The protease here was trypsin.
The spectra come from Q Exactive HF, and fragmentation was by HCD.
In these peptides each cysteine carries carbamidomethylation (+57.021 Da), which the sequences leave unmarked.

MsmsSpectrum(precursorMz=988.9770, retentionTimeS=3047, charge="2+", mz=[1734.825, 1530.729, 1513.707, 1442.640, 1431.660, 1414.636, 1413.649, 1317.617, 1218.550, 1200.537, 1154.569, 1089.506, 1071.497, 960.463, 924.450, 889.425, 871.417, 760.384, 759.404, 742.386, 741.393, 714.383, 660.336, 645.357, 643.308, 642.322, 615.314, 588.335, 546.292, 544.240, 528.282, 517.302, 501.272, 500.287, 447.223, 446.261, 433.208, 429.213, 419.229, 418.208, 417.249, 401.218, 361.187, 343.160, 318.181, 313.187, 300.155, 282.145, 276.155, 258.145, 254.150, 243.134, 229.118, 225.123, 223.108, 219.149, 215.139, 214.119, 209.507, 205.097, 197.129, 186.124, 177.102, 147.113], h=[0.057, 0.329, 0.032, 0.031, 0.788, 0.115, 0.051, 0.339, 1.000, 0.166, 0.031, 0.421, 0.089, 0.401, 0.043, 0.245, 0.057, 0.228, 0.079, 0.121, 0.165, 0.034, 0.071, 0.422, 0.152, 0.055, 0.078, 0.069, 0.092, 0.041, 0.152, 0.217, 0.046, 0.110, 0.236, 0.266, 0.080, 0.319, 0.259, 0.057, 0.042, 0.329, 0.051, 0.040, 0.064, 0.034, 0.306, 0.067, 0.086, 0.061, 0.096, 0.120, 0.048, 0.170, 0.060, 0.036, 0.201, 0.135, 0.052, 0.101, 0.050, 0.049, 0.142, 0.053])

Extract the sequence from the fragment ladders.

The precursor at m/z 988.9770 with charge 2+ has a neutral mass of 1975.939 Da.

Reading the y ions from the C-terminus, with water plus a proton (19.018) as the start:
y1 147.113: +128.095 = K
y2 276.155: +129.042 = E
y4 446.261: +170.106 = a gap that could be A + V, or G + L/I
y5 517.302: +71.041 = A
y6 588.335: +71.033 = A
y7 645.357: +57.022 = G
y8 760.384: +115.027 = D
y9 889.425: +129.041 = E
y10 960.463: +71.038 = A
y11 1089.506: +129.043 = E
y12 1218.550: +129.044 = E
y13 1317.617: +99.067 = V
y14 1431.660: +114.043 = N
y15 1530.729: +99.069 = V
y17 1734.825: +204.096 = a gap that could be F + G
Intact peptide (MH+) less the final y ion: 242.12 = a gap that could be E + L/I, or K + N

The b-ion series, read from the N-terminus, with a start of 1.007 (one proton):
b2 243.134: +242.127 = a gap that could be E + L/I, or K + N
b3 300.155: +57.021 = G
b4 447.223: +147.068 = F
b5 546.292: +99.069 = V
b6 660.336: +114.044 = N
b7 759.404: +99.068 = V

Result: [242.127]GFVNVEEAEDGAA[170.106]EK, incomplete where a mass is shown.

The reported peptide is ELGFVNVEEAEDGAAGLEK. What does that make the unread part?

Gap 242.127 -> EL (242.127)
Gap 170.106 -> GL (170.106)
The peptide's calculated mass is 1975.937 Da.

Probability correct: 0.99
Labelled peaks: 1218.550: y12, 1431.660: y14, 645.357: y7, 1089.506: y11, 960.463: y10, 1317.617: y13, 1530.729: y15, 429.213: b4-H2O, 300.155: b3, 446.261: y4, 419.229: a4, 889.425: y9, 447.223: b4, 760.384: y8, 517.302: y5, 215.139: a2, 225.123: b2-H2O, 1200.537: b11-NH3, 741.393: b7-H2O, 528.282: b5-H2O, 643.308: b6-NH3, 177.102: internal-GF-CO, 214.119: internal-VN, 243.134: b2, 1414.636: y14-NH3, 205.097: internal-GF, 546.292: b5, 1071.497: b10-NH3, 276.155: y2, 759.404: b7, 660.336: b6, 588.335: y6, 282.145: b3-H2O, 318.181: internal-LGF, 258.145: y2-H2O, 418.208: internal-GFVN, 1734.825: y17, 871.417: b8-NH3, 642.322: b6-H2O, 147.113: y1, 361.187: internal-FVN, 1413.649: y14-H2O, 186.124: internal-VN-CO, 229.118: internal-VE, 924.450: y18++, 417.249: internal-LGFV, 343.160: internal-NVE, 313.187: internal-VNV, 1442.640: b14-H2O